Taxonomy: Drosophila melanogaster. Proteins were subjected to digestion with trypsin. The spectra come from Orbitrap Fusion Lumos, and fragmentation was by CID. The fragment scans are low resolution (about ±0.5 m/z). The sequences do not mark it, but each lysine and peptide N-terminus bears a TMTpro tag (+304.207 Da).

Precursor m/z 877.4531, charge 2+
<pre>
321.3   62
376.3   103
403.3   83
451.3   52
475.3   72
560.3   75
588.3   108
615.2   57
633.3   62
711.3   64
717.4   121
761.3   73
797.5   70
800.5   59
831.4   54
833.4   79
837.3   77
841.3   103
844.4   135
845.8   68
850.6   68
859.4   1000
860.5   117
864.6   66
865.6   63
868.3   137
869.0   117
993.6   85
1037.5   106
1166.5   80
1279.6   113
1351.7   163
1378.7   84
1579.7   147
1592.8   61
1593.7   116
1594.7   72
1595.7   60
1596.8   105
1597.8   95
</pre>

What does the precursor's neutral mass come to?
Neutral mass = 2 × (m/z − 1.00728) = 1752.892 Da.

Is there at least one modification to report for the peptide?
None.

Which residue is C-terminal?
R, that is, arginine.

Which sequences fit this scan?
AVLEFENEDIDR
Match confidence: 0.99

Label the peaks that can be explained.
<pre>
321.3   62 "none"
376.3   103 "b1"
403.3   83 "y3"
451.3   52 "none"
475.3   72 "b2"
560.3   75 "a3"
588.3   108 "b3"
615.2   57 "none"
633.3   62 "none"
711.3   64 "none"
717.4   121 "b4"
761.3   73 "y6"
797.5   70 "none"
800.5   59 "none"
831.4   54 "none"
833.4   79 "none"
837.3   77 "none"
841.3   103 "none"
844.4   135 "none"
845.8   68 "none"
850.6   68 "none"
859.4   1000 "none"
860.5   117 "none"
864.6   66 "b5"
865.6   63 "none"
868.3   137 "precursor-H2O++"
869.0   117 "none"
993.6   85 "b6"
1037.5   106 "y8"
1166.5   80 "y9"
1279.6   113 "y10"
1351.7   163 "b9"
1378.7   84 "y11"
1579.7   147 "b11"
1592.8   61 "none"
1593.7   116 "none"
1594.7   72 "none"
1595.7   60 "none"
1596.8   105 "none"
1597.8   95 "none"
</pre>

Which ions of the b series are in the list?
b1, b2, b3, b4, b5, b6, b9 and b11.